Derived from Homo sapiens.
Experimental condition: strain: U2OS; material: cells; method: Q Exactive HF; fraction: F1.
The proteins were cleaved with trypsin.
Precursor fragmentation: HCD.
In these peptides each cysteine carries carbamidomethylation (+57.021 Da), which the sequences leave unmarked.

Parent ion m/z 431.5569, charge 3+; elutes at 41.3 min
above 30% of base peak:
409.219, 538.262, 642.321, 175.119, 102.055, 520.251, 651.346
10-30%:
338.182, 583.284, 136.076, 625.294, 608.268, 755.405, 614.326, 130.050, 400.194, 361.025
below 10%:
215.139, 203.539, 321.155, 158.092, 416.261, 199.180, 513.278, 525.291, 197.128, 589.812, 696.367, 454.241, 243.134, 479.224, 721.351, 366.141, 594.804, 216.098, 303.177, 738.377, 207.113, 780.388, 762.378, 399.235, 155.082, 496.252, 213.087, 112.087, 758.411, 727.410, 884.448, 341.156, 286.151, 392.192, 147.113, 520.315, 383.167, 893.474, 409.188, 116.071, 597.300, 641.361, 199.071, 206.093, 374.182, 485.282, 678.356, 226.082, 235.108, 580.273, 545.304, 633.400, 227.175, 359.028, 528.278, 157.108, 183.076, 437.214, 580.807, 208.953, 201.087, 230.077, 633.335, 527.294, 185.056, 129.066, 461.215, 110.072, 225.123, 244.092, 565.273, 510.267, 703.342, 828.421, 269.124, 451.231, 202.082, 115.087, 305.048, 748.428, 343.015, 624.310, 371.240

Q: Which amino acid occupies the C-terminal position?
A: The residue is arginine (R).

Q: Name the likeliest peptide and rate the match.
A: NERLELEAYR, probability 0.99

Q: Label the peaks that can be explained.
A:
- 175.119: y1
- 338.182: y2
- 409.219: y3
- 538.262: y4
- 651.346: y5
- 780.388: y6
- 893.474: y7
- 525.291: y8²⁺
- 589.812: y9²⁺
- 244.092: b2
- 400.194: b3
- 513.278: b4
- 642.321: b5
- 755.405: b6
- 884.448: b7
- 157.108: y1-H2O
- 158.092: y1-NH3
- 321.155: y2-NH3
- 392.192: y3-NH3
- 520.251: y4-H2O
- 633.335: y5-H2O
- 762.378: y6-H2O
- 580.807: y9-H2O²⁺
- 226.082: b2-H2O
- 383.167: b3-NH3
- 496.252: b4-NH3
- 624.310: b5-H2O
- 625.294: b5-NH3
- 738.377: b6-NH3
- 216.098: a2
- 485.282: a4
- 614.326: a5
- 727.410: a6
- 183.076: int EA-H2O
- 201.087: int EA
- 207.113: int AY-CO
- 215.139: int LE-CO
- 225.123: int LE-H2O
- 235.108: int AY
- 243.134: int LE
- 286.151: int ER
- 399.235: int ERL
- 528.278: int ERLE
- 102.055: imm. E
- 112.087: imm. R-NH3
- 136.076: imm. Y